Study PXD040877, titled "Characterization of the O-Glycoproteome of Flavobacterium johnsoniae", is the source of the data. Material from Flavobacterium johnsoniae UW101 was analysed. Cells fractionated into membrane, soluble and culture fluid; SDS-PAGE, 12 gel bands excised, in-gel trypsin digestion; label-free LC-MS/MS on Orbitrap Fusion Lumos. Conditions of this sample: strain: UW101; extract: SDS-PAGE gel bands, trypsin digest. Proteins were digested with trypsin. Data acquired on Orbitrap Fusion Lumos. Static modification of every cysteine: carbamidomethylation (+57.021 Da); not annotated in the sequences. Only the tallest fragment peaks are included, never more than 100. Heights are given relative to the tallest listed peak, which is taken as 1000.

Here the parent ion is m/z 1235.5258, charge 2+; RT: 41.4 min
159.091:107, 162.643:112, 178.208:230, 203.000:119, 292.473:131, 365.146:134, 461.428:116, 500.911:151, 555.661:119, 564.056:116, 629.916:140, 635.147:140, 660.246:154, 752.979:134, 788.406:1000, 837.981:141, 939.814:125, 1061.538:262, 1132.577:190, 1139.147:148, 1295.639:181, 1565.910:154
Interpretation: ADYNSWYCDYASSVPTTQWR
Posterior probability: 60%
Other contenders: none
Measured neutral mass: 2469.037 Da
Interpreted peaks: 788.41 y6, 1061.54 y9 +SSV, 1132.58 y10 +A, 1295.64 y11 +Y, 365.15 int YNS, 159.09 imm. W